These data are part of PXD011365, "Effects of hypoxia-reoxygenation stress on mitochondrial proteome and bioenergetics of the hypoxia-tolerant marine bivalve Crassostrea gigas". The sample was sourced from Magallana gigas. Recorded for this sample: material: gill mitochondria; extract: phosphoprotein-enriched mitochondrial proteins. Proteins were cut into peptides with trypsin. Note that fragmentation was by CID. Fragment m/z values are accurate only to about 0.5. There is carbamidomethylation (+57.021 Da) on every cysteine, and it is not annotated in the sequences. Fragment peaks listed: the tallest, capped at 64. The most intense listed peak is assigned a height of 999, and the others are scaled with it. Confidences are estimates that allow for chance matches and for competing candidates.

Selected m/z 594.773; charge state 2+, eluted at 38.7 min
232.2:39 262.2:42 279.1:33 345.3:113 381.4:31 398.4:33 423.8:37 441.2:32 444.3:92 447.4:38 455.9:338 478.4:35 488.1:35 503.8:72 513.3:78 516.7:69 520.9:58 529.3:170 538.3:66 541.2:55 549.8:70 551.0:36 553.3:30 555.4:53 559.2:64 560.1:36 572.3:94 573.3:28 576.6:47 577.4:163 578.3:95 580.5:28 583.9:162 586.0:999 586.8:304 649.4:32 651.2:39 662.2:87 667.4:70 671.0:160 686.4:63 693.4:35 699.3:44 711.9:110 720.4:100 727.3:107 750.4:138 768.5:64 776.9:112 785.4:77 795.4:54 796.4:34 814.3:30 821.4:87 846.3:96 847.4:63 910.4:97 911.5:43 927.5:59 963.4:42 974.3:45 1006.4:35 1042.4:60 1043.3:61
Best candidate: YDDKEYLDK
Confidence: near certain
Theoretical neutral mass: 1187.5346 Da
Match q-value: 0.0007
Stretches of unproven order: Y1-D2
Fragment matches:
ion	m/z
y2	262.2
y4	538.3
y5	667.4
y6	795.4
y7	910.4
y7++	455.9
b2	279.1
b5	651.2
b6	814.3
b7	927.5
b8	1042.4
y5-H2O	649.4
prec-H2O++	586.0
y7 iso1	911.5